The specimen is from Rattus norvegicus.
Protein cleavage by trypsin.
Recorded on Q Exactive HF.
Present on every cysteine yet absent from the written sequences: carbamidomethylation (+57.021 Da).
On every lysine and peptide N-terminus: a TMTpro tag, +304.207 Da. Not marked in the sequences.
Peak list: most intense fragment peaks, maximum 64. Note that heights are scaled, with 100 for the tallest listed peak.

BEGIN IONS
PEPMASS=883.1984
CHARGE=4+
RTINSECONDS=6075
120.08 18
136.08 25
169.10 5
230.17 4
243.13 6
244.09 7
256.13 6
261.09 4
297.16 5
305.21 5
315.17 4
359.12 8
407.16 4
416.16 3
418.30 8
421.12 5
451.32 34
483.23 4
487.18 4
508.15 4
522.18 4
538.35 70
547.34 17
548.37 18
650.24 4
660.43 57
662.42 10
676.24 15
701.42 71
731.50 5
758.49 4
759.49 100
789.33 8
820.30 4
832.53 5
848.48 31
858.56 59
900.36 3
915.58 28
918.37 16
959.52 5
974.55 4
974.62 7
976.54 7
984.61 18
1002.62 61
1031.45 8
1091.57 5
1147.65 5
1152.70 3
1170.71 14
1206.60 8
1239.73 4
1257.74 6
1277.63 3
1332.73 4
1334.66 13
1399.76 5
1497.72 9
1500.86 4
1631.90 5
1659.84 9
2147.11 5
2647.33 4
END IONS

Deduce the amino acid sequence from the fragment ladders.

Neutral precursor mass: 3528.764 Da, from m/z 883.1984 at charge 4+.

y series (read from the C-terminus; start 19.018, water plus a proton):
y1 451.32: +432.30 = K(+304.21)
y2 538.35: +87.03 = S
y3 701.42: +163.07 = Y
y4 848.48: +147.06 = F
y5 976.54: +128.06 = Q
y6 1091.57: +115.03 = D
y7 1206.60: +115.03 = D
y8 1277.63: +71.03 = A
y9 1334.66: +57.03 = G
y10 1497.72: +163.06 = Y
Interval from the last y ion to the full peptide (MH+): 2032.05 = an unassigned stretch

b ladder (N-terminus first), start = proton (1.007):
b1 418.30: +417.29 = L/I with the terminal +304.21
b2 547.34: +129.04 = E
b3 660.43: +113.09 = L/I
b4 759.49: +99.06 = V
b5 858.56: +99.07 = V
b6 915.58: +57.02 = G
b7 1002.62: +87.04 = S
b9 1170.71: +168.09 = tentatively A + P, order unknown
b10 1257.74: +87.03 = S

b 1257.74 plus y 1497.72 differs from the neutral mass plus two protons by 775.32 = an unassigned stretch

So far the sequence reads LELVVGS[168.09]S[775.32]YGADDQFYSK, with masses in place of the unread parts. L is written for L/I.

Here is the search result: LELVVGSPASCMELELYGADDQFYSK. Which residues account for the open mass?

PA weighs 168.090, for the gap of 168.09.
C[Carbamidomethyl]MELEL weighs 775.324, for the gap of 775.32.
Its calculated mass is 3528.765 Da, and the precursor gives 3528.764.

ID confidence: confident, 99%
Peak labels:
* 451.32 = y(1)
* 538.35 = y(2)
* 701.42 = y(3)
* 848.48 = y(4)
* 976.54 = y(5)
* 1091.57 = y(6)
* 1206.60 = y(7)
* 1277.63 = y(8)
* 1334.66 = y(9)
* 1497.72 = y(10)
* 418.30 = b(1)
* 547.34 = b(2)
* 660.43 = b(3)
* 759.49 = b(4)
* 858.56 = b(5)
* 915.58 = b(6)
* 1002.62 = b(7)
* 1170.71 = b(9)
* 1257.74 = b(10)
* 959.52 = y(5)-NH3
* 984.61 = b(7)-H2O
* 1152.70 = b(9)-H2O
* 1239.73 = b(10)-H2O
* 1399.76 = b(11)-H2O
* 1659.84 = b(13)-H2O
* 731.50 = a(4)
* 974.62 = a(7)
* 169.10 = PA internal
* 243.13 = EL internal
* 244.09 = DQ internal
* 256.13 = SPA internal
* 261.09 = ME internal
* 359.12 = DDQ internal
* 407.16 = YGAD internal
* 416.16 = PASC internal
* 421.12 = CME internal
* 508.15 = SCME internal
* 676.24 = PASCME internal
* 120.08 = immonium F
* 136.08 = immonium Y
* 305.21 = intact tag